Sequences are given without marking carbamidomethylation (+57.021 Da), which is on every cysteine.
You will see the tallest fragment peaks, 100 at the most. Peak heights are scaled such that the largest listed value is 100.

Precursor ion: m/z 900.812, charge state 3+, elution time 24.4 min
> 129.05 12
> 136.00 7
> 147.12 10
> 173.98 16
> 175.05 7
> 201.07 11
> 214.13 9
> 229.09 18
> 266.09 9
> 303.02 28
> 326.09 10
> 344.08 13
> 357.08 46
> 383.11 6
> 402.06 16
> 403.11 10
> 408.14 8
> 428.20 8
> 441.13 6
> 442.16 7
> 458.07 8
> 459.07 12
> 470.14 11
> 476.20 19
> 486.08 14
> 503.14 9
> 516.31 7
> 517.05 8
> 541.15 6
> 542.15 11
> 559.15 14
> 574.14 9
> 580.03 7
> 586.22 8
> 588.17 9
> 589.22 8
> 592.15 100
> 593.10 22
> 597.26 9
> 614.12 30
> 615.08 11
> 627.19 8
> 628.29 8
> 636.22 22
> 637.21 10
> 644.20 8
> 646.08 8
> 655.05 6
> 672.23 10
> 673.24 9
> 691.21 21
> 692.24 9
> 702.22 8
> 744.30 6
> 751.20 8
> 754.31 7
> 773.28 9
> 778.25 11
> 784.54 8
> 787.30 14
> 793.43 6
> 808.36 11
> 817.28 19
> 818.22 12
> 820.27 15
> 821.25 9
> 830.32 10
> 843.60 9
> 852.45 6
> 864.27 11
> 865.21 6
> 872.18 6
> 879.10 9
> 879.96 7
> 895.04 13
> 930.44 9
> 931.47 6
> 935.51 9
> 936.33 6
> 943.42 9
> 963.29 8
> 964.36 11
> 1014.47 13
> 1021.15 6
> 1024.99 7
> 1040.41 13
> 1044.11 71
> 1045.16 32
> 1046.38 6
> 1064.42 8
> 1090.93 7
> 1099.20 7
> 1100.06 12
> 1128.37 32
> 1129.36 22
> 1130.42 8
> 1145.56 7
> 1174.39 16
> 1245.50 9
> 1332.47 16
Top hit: NYAHQPGAAGLIAGDHLALGLSAVNAAK
Probability correct: 0.99
Elemental formula: C119H190N36O36
Calculated monoisotopic mass: 2699.4143 Da
Bond coverage: 12 of 27
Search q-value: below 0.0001
From protein: Zinc finger protein squeeze (sqz, Q9VDZ3)
Taxon: Drosophila melanogaster
Order not shown by the fragments: N1-H4, P6-I12, A13-H16, V24-A27
Labelled peaks: y1-18 at 129.05, immonium Y at 136.00, y1 at 147.12, y2-17 at 201.07, b4 at 486.08, b12^2+ or b5-17 at 597.26, b5 at 614.12, b5 13C at 615.08, b7-17 at 751.20, y16^2+ at 754.31, y8 at 773.28, b16^2+ at 787.30, y9 at 830.32, prec-18^3+ at 895.04, y10 at 943.42, b20^2+ at 964.36, y11 at 1014.47, b21^2+ at 1021.15, y23^2+ at 1044.11, b22^2+ at 1064.42, b23-18^2+ at 1090.93, y24-18^2+ at 1099.20, b23^2+ at 1100.06

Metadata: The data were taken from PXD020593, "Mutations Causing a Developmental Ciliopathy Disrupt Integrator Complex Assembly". Organisms in this study: Drosophila melanogaster and Homo sapiens. Conditions of this sample: strain: S2. The protease here was trypsin. The measurements were made on Orbitrap Fusion. Fragments were measured at unit resolution, so match them within 0.5 m/z.